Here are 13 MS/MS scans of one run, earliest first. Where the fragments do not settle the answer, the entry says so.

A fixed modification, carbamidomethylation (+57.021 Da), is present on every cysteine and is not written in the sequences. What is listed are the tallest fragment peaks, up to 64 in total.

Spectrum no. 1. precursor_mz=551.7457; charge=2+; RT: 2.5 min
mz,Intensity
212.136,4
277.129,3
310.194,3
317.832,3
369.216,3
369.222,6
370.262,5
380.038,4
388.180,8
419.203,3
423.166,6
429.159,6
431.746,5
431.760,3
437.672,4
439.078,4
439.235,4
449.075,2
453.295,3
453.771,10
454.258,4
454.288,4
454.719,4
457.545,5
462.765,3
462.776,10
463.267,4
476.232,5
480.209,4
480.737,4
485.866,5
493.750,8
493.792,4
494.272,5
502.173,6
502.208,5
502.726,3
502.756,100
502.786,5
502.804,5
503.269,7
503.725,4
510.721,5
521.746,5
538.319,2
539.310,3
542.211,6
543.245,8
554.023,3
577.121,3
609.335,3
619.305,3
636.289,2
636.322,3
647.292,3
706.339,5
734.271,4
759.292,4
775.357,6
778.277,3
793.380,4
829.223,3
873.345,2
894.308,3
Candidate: TKS(+79.97)RT(+79.97)PPR
Assignment confidence: 85%
Not ruled out: T(+79.97)KSRT(+79.97)PPR (confidence 5%)
Localization is not certain.
Precursor mass error: +3.2 ppm
Cleavages seen: 4 of 7
From protein: Serine/arginine repetitive matrix protein 2 (SRRM2, Q9UQ35)
Peak assignments, assuming the first:
369.22 y3
706.34 y5
873.35 y6
277.13 b4^2+
734.27 b5
775.36 y6-H3PO4
388.18 y6-H3PO4^2+
212.14 b2-H2O
636.29 b5-H3PO4
502.76 p-H3PO4^2+

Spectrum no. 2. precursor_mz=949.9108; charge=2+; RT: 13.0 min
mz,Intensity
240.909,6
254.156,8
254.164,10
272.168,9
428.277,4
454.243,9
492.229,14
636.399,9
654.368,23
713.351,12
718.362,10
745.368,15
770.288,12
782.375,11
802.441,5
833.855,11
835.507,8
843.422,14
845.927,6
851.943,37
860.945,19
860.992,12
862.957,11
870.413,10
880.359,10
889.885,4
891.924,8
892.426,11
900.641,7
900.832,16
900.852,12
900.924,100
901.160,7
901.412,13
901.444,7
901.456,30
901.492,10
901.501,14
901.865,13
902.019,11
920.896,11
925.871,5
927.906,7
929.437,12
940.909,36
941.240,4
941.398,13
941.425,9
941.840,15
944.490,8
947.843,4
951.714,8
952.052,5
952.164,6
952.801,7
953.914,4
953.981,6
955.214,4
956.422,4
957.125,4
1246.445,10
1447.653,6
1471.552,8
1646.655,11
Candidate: RPAEATSS(+79.97)PTS(+79.97)PERPR
Assignment confidence: 70%
Not ruled out: RPAEATSS(+79.97)PT(+79.97)SPERPR (confidence 10%)
Localization is not certain.
Peak assignments, assuming the first:
272.17 y2
428.28 y3
654.37 y5
254.16 b2
454.24 b4
713.35 b7
880.36 b8
1471.55 b13
782.38 b8-H3PO4
900.92 p-H3PO4^2+
940.91 p-H2O^2+
941.40 p-NH3^2+

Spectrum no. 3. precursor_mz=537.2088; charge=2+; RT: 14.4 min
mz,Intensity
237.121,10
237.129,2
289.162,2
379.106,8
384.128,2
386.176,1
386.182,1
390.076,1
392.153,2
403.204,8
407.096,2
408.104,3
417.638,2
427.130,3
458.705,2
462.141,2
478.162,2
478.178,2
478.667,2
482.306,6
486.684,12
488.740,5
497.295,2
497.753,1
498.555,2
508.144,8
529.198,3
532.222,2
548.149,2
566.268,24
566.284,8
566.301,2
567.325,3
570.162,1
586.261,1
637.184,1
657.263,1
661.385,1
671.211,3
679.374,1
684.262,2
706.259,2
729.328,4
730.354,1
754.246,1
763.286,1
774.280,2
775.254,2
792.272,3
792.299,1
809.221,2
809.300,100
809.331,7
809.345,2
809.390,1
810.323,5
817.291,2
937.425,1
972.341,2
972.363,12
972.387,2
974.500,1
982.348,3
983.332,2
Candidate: TYY(+79.97)YNNR
Assignment confidence: 99%
Not ruled out: none close
Precursor mass error: +1.4 ppm
Cleavages seen: 5 of 6
From protein: Transcription elongation regulator 1 (TCERG1, O14776)
Peak assignments:
289.16 y2
403.20 y3
566.27 y4
809.30 y5
972.36 y6
486.68 y6^2+
508.14 b3
671.21 b4
386.18 y3-NH3
792.27 y5-NH3
237.12 a2
392.15 internal YNN
570.16 internal YY(+79.97)Y

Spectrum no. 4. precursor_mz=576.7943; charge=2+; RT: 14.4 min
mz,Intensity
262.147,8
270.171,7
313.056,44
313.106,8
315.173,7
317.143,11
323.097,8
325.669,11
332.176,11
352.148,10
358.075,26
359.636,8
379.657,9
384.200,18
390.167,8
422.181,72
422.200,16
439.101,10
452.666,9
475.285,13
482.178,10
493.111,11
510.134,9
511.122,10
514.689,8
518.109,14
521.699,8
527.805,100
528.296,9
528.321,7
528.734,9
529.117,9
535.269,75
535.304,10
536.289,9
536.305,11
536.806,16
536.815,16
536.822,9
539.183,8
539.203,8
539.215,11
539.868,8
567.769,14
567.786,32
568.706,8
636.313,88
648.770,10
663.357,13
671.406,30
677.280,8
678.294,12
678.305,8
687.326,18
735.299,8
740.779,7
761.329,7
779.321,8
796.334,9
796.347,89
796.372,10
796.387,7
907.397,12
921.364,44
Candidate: RGTS(+79.97)PVTQVK
Assignment confidence: 85%
Not ruled out: none close
Precursor mass error: +3.5 ppm
Cleavages seen: 4 of 9
From protein: Transcription factor SOX-6 (SOX6, P35712)
Peak assignments:
475.29 y4
671.41 y6
315.17 b3
482.18 b4
678.29 b6
907.40 b8
384.20 b4-H3PO4
761.33 b7-H2O
527.81 p-H3PO4^2+
567.79 p-H2O^2+

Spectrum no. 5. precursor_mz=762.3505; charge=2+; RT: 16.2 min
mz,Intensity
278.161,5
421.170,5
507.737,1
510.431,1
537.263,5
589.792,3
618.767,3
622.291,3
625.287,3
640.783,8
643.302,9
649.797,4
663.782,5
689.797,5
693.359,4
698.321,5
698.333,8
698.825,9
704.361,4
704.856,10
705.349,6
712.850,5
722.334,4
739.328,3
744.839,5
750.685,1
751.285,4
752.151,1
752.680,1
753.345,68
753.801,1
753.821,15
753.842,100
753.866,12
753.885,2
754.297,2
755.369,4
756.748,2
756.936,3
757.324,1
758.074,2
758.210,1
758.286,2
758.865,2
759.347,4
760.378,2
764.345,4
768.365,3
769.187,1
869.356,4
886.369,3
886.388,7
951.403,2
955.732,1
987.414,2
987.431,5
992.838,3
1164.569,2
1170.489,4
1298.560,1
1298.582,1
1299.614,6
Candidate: QPPDVTENPY(+79.97)RK
Assignment confidence: 90%
Not ruled out: none close
Precursor mass error: +3.1 ppm
Cleavages seen: 5 of 11
From protein: CWF19-like protein 1 (CWF19L1, Q69YN2)
Peak assignments:
643.30 y4
886.39 y6
987.43 y7
1298.58 y10
649.80 y10^2+
698.32 y11^2+
537.26 b5
625.29 y4-H2O
869.36 y6-NH3
640.78 y10-H2O^2+
689.80 y11-NH3^2+
421.17 b4-NH3
753.35 p-H2O^2+
753.84 p-NH3^2+

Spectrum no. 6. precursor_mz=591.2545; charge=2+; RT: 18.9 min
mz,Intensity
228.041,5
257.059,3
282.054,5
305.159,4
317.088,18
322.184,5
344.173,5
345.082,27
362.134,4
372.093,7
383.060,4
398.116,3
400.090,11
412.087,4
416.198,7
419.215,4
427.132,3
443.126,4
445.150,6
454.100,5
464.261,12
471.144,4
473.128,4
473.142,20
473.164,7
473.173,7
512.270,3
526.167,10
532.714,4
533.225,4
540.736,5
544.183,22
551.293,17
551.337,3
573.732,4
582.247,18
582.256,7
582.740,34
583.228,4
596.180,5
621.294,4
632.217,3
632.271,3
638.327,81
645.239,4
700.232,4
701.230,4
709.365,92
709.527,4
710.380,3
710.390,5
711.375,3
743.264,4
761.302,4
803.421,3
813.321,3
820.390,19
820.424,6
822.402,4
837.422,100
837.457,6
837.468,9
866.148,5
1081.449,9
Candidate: TY(+79.97)QASSAAFR
Assignment confidence: 99%
Not ruled out: none close
Precursor mass error: +2.6 ppm
Cleavages seen: 7 of 9
From protein: Protein FAM168A (FAM168A, Q92567)
Peak assignments:
322.18 y2
464.26 y4
551.29 y5
638.33 y6
709.37 y7
837.42 y8
419.22 y8^2+
540.74 y9^2+
345.08 b2
473.14 b3
544.18 b4
305.16 y2-NH3
621.29 y6-NH3
820.39 y8-NH3
526.17 b4-H2O
700.23 b6-H2O
317.09 a2
445.15 a3
582.25 p-H2O^2+
582.74 p-NH3^2+
372.09 internal Y(+79.97)Q

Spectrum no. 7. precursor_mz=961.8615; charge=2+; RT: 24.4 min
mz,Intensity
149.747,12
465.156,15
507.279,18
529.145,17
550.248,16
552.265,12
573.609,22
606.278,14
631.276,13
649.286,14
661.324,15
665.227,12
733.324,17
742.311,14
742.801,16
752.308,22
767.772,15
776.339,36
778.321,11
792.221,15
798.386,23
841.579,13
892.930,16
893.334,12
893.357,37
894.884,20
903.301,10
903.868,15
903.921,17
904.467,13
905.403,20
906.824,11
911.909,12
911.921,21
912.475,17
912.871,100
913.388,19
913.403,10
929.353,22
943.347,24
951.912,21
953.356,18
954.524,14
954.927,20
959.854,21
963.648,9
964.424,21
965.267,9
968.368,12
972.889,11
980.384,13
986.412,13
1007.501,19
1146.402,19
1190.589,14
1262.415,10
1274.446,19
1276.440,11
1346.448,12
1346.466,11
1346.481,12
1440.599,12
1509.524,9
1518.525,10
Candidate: IGDEYAEDSS(+79.97)DEEDIR
Assignment confidence: 65%
Not ruled out: IGDEYAEDS(+79.97)SDEEDIR (confidence 25%)
Localization is not certain.
From protein: Ribosome biogenesis protein BOP1 (BOP1, Q14137)
Peak assignments, assuming the first:
661.32 y5
776.34 y6
943.35 y7
1274.45 y10
649.29 b6
778.32 b7
893.36 b8
980.38 b9
1262.42 b11
631.28 b6-H2O
912.87 p-H3PO4^2+
953.36 p-NH3^2+

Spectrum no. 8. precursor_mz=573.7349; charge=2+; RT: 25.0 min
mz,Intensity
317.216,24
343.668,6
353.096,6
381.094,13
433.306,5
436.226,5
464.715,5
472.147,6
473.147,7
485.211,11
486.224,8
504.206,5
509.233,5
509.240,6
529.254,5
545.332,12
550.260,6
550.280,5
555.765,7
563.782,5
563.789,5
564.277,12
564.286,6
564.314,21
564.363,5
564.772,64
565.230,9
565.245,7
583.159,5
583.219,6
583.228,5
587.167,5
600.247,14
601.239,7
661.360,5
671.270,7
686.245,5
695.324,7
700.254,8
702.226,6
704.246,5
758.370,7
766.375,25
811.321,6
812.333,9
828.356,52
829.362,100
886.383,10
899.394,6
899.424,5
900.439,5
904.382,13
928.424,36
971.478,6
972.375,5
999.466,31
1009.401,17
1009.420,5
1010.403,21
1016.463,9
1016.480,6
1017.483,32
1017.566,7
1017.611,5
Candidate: HY(+79.97)SDFLER
Assignment confidence: 90%
Not ruled out: none close
Precursor mass error: +0.8 ppm
Cleavages seen: 3 of 7
From protein: DNA polymerase lambda (POLL, Q9UGP5)
Peak assignments:
564.31 y4
766.38 y6
1009.40 y7
381.09 b2
583.16 b4
353.10 a2
565.23 p-NH3^2+
1010.40 y7 isotope

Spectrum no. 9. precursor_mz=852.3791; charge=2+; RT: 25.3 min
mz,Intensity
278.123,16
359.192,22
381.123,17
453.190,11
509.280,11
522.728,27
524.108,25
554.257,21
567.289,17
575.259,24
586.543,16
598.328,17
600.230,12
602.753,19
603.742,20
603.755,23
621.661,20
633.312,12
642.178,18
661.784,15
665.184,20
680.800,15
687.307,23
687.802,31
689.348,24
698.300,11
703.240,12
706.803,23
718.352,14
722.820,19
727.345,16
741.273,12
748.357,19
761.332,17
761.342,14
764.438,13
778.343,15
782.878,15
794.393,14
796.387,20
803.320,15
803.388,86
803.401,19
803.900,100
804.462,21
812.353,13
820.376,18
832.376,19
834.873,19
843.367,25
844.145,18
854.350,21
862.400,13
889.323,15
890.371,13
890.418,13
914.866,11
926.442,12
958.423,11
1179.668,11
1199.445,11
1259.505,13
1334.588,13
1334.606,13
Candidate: ISEGLPT(+79.97)PTKM(+15.99)T(+79.97)PR
Assignment confidence: 65%
Not ruled out: ISEGLPTPT(+79.97)KM(+15.99)T(+79.97)PR (confidence 10%); ISEGLPT(+79.97)PT(+79.97)KM(+15.99)TPR (confidence 5%)
Localization is not certain.
From protein: Retinoblastoma-associated protein (RB1, P06400)
Peak assignments, assuming the first:
453.19 y3
600.23 y4
602.75 y9^2+
687.80 y11^2+
778.34 b7
812.35 y6-NH3
958.42 b9-H2O
1334.61 b12-H3PO4
803.39 p-H3PO4^2+
843.37 p-H2O^2+

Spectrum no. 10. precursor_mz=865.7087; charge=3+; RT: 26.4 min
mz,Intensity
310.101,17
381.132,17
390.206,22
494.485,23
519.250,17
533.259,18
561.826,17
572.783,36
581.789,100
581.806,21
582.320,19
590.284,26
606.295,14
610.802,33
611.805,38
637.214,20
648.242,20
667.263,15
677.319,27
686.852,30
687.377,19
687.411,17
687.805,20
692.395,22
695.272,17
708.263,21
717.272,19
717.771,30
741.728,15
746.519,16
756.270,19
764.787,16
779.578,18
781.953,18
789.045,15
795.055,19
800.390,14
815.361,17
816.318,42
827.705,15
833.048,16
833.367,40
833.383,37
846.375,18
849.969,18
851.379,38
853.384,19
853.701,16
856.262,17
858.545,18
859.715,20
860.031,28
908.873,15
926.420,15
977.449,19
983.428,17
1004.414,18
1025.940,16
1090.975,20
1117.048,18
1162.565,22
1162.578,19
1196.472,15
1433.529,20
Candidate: EQGTES(+79.97)RSST(+79.97)PLPTISSSAENTR
Assignment confidence: 20%
Not ruled out: EQGTESRSS(+79.97)T(+79.97)PLPTISSSAENTR (confidence 15%); EQGTESRS(+79.97)ST(+79.97)PLPTISSSAENTR (confidence 15%); EQGTES(+79.97)RSS(+79.97)TPLPTISSSAENTR (confidence 10%)
Localization is not certain.
Peak assignments, assuming the first:
390.21 y3
519.25 y4
590.28 y5
677.32 y6
851.38 y8
533.26 y10^2+
1162.57 y11
581.79 y11^2+
686.85 y13^2+
1025.94 y18^2+
1433.53 b12
717.27 b12^2+
816.32 b14^2+
833.37 y8-H2O
572.78 y11-H2O^2+
708.26 b12-H2O^2+
833.05 p-H3PO4^3+
860.03 p-NH3^3+
717.77 b12^2+ isotope
833.38 p-H3PO4^3+ isotope

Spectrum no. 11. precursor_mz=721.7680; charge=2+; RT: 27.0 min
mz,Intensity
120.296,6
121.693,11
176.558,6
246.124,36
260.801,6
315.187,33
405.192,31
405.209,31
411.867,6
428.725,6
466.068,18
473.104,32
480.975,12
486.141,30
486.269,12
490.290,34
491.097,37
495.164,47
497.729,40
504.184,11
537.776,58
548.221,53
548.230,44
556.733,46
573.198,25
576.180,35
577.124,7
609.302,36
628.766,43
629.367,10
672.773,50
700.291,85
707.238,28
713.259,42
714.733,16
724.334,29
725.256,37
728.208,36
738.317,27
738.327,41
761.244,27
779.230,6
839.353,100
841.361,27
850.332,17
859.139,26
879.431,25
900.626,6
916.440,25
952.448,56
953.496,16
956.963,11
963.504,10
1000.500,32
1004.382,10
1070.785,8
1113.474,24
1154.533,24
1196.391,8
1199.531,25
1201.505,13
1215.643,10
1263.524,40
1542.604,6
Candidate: Y(+79.97)SCIDDSAFER
Assignment confidence: 85%
Not ruled out: YS(+79.97)CIDDSAFER (confidence 10%)
Localization is not certain.
Precursor mass error: -0.5 ppm
Cleavages seen: 5 of 10
From protein: mRNA (2'-O-methyladenosine-N(6)-)-methyltransferase (PCIF1, Q9H4Z3)
Peak assignments, assuming the first:
609.30 y5
724.33 y6
839.35 y7
952.45 y8
556.73 y9^2+
491.10 b3
548.22 y9-NH3^2+
672.77 p-H3PO4^2+
713.26 p-NH3^2+

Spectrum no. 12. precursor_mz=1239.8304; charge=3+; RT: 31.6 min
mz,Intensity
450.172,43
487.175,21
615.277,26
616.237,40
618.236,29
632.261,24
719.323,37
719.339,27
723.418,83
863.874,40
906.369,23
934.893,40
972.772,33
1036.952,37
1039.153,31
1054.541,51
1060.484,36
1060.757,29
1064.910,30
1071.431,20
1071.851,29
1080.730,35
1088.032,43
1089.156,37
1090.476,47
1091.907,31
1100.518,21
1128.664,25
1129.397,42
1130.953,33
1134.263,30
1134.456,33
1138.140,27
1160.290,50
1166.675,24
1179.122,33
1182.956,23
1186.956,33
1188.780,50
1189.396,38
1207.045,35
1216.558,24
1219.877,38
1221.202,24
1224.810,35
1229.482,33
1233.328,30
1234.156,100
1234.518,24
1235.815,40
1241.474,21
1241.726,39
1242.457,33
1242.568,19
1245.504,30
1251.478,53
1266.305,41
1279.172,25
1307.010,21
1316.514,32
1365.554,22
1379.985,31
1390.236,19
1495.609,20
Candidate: QGSGSSQPMEVQEGY(+79.97)GFGSGDDPY(+79.97)SSAEPHVSGVK
Assignment confidence: 55%
Not ruled out: none close
Peak assignments:
723.42 y7
719.32 y13^2+
906.37 y17^2+
934.89 y18^2+
1036.95 y20^2+
1186.96 y22^2+
1251.48 y23^2+
632.26 b7
1242.46 y23-H2O^2+
1307.01 y24-NH3^2+
487.18 b6-NH3
1071.43 b11-NH3
1234.16 p-NH3^3+

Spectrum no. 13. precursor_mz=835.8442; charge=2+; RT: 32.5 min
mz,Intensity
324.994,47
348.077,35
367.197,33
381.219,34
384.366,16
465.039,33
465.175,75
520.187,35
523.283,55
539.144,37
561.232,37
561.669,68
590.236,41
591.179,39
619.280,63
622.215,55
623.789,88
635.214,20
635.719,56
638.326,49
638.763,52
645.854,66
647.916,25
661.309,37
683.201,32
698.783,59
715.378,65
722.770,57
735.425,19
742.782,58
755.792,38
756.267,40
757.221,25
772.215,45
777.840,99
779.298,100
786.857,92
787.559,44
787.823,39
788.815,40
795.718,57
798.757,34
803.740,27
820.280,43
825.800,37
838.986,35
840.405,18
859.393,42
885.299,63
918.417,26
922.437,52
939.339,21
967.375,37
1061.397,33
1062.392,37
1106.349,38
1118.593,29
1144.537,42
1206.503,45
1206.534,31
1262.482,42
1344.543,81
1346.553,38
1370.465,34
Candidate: LPSS(+79.97)PVY(+79.97)EDAASFK
Assignment confidence: 75%
Not ruled out: LPS(+79.97)SPVY(+79.97)EDAASFK (confidence 10%)
Localization is not certain.
From protein: Src substrate cortactin (CTTN, Q14247)
Peak assignments, assuming the first:
381.22 y3
523.28 y5
638.33 y6
1206.50 y10
779.30 y13^2+
465.18 b4
661.31 b6
367.20 b4-H3PO4
786.86 p-H3PO4^2+

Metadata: Sample: Homo sapiens. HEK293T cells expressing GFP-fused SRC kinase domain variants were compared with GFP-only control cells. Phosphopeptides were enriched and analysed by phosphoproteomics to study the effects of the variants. Experimental condition: strain: HEK293T; material: cell lysate; extract: TiO2 phosphopeptide enrichment. Proteolysis was carried out with trypsin.